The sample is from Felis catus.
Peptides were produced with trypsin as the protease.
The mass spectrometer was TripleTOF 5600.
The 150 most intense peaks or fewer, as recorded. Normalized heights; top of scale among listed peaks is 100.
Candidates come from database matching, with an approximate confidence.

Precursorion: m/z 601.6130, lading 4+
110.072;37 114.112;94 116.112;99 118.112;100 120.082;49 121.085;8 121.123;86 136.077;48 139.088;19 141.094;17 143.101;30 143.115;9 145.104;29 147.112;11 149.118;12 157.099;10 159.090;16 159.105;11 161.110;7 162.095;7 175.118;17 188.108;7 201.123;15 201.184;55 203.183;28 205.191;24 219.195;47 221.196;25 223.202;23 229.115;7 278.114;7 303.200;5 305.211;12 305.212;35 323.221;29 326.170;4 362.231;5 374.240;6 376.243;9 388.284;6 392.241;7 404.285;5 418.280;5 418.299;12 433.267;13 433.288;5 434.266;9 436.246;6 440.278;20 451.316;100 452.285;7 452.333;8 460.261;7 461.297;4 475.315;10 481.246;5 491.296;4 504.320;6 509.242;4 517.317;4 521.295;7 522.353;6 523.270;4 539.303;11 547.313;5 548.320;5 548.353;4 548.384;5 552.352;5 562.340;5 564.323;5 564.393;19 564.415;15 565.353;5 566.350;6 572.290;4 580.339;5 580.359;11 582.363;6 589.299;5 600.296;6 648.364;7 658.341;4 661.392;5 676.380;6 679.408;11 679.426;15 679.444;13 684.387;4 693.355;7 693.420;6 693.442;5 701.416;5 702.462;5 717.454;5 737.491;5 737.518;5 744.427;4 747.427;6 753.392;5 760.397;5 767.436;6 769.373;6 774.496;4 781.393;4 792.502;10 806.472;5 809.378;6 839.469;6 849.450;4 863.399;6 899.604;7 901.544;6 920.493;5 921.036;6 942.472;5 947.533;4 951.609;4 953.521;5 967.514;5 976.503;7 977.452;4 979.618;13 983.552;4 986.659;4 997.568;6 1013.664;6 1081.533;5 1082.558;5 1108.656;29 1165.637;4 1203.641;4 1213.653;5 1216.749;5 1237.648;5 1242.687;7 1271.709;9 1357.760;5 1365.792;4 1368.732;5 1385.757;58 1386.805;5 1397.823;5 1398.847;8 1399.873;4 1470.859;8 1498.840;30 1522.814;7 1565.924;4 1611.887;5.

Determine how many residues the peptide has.
Number of residues: 12.

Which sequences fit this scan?
(+304.21)-QNK(+304.21)EYNILLDIK(+304.21)
Certainty: 99%

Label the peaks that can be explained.
* 114.112 = tag reporter
* 116.112 = tag reporter
* 118.112 = tag reporter
* 121.123 = tag reporter
* 136.077 = Imm-Y
* 305.211 = whole tag
* 433.267 = b1
* 451.316 = y1
* 547.313 = b2
* 564.393 = y2
* 679.426 = y3
* 684.387 = b6-H2O²⁺
* 774.496 = y4-H2O
* 792.502 = y4
* 806.472 = b8²⁺
* 951.609 = a3
* 979.618 = b3
* 1108.656 = b4
* 1271.709 = b5
* 1357.760 = a6
* 1368.732 = b6-NH3
* 1385.757 = b6
* 1498.840 = b7

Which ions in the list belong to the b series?
b1, b2, b3, b4, b5, b6, b7 and b8.

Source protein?
Keratin, type I cytoskeletal 20 (KRT20, A0ABI8A8U2), residues 354 to 365.

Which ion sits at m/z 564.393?
m/z 564.393 is due to y2, that is, the last 2 residues (IK), charge 1+.